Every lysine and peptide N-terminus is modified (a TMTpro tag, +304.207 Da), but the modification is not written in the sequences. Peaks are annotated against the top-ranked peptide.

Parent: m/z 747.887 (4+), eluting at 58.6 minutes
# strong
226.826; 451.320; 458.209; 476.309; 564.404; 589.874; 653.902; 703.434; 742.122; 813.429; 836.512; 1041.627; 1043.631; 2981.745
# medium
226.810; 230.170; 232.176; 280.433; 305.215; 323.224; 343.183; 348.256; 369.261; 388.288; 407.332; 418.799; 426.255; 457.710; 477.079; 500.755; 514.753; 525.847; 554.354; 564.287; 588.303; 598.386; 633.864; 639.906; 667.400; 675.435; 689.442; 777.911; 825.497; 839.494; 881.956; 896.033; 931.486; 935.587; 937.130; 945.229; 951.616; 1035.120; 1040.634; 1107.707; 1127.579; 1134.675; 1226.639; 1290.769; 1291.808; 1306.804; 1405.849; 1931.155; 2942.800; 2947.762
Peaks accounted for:
ion	m/z
y10(2+)	777.911
y11(2+)	813.429
y12(2+)	881.956
y12(3+)	588.303
y13(2+)	931.486
b3(2+)	343.183
b5(2+)	458.209
b6(2+)	514.753
b7	1127.579
b7(2+)	564.287
b8	1226.639
intact tag	305.215
Possible identities:
1) QHDDDIVVHADQFDEAELKR (fairly confident, 90%)
PTMs: only the fixed ones | Elemental formula: C117[13C]14H204N32[15N]4O43 | Calculated monoisotopic mass: 2987.5234 Da | Explained intensity: 16% | Species: Bdellovibrio bacteriovorus
Probable second peptide in the scan: KVDVGAQVSGQLK (3+, m/z 747.79): y1 451.320, y2 564.404, y5 836.512, y6 935.587, b3 951.616, b5 1107.707, y8 1134.675, y10 1290.769, b7 1306.804

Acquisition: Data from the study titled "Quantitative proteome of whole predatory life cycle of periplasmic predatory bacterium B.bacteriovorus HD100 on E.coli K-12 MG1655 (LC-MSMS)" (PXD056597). Biological source: Bdellovibrio bacteriovorus HD100. Sample conditions: strain: HD100 and K-12 MG1655; material: cell pellet; genotype: wild type; medium: Ca/HEPES buffer. Protease for the digest: trypsin. Instrument used: Orbitrap Fusion Lumos.